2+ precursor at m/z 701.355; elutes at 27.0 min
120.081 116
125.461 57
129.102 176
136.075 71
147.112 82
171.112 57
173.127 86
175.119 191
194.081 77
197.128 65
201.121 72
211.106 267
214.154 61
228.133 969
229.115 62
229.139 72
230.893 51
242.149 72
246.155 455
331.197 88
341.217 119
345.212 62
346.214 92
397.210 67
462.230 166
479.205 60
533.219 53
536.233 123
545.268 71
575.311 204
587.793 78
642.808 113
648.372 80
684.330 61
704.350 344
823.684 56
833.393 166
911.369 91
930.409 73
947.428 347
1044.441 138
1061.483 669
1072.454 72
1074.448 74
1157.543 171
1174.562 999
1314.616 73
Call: VQLNNEELTDAR
P(correct): 0.99
Modified residues: none; Theoretical neutral mass: 1400.6896 Da; Explained intensity: 72%; Bonds covered: 9 of 11; Taxon: Caenorhabditis elegans; Observed mass: 1400.695 Da; Residues whose order the peaks leave open: V1-Q2, T9-D10
Annotation: y1 (175.12), y2 (246.16), y4 (462.23), y5 (575.31), y6 (704.35), y7 (833.39), y8 (947.43), y9 (1061.48), y10 (1174.56), y10++ (587.79), b2 (228.13), b3 (341.22), y8-NH3 (930.41), y9-NH3 (1044.44), y10-NH3 (1157.54), y11-H2O++ (642.81), b2-NH3 (211.11), int QL-CO (214.15), int QL (242.15)

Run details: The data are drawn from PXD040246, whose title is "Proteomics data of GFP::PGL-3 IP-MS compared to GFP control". The biological material was derived from Caenorhabditis elegans. Recorded for this sample: material: embryos; treatment: heat stress (26 °C); extract: GFP-Trap immunoprecipitation. Digestion of the proteins employed trypsin. Acquired on Orbitrap Exploris 480 with HCD.